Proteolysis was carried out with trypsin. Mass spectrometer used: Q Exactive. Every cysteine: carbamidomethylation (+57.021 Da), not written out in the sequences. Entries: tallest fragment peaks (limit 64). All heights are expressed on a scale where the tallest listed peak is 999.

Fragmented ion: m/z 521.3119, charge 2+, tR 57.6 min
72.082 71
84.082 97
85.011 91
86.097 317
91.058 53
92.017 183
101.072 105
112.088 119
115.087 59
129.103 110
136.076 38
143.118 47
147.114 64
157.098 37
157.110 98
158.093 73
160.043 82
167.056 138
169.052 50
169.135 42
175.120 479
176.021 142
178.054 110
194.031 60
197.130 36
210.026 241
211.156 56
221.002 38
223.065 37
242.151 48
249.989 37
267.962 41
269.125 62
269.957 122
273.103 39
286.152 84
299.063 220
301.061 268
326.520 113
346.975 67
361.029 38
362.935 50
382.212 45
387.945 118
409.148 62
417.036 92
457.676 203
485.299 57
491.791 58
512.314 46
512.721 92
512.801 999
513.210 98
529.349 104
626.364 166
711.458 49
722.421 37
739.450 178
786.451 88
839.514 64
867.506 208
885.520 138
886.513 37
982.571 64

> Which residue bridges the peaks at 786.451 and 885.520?
The distance between the peaks is 99.069, which fits the residue mass of valine (V), 99.068.

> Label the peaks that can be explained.
175.120  y1 +R
529.349  y4 +ILQ
786.451  y6 +QE
885.520  y7 +V
626.364  b5
739.450  b6 +L
867.506  b7 +Q
157.110  y1-H2O
158.093  y1-NH3
286.152  y2-NH3
722.421  b6-NH3
711.458  a6
839.514  a7
512.314  precursor-H2O 2+
512.801  precursor-NH3 2+
242.151  LQ internal
72.082  imm. V
86.097  imm. L/I
101.072  imm. Q
112.088  imm. R-NH3

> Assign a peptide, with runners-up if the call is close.
RVQEILQR
Match confidence: confident, 99%
Runners-up: none